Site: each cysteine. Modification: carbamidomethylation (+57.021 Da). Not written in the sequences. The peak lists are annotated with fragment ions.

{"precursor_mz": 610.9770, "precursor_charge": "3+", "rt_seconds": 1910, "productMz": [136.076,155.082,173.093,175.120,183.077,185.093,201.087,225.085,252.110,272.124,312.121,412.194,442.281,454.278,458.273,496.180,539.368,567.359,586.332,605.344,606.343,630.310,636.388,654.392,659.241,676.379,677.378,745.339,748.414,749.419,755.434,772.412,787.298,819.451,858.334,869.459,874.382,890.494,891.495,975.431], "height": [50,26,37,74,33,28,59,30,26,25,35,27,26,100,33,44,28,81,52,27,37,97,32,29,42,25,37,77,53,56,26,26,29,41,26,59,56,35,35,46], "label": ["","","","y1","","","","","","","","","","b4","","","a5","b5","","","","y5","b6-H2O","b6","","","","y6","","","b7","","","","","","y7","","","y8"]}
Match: RSPLLSTTTEDGFNHR, 99%
Mods: none; Theoretical neutral mass: 1829.9020 Da; Precursor mass error: +3.9 ppm; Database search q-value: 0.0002

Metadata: Sample from Streptomyces peucetius subsp. caesius. Digest: trypsin. Mass spectrometer Q Exactive HF, fragmentation HCD.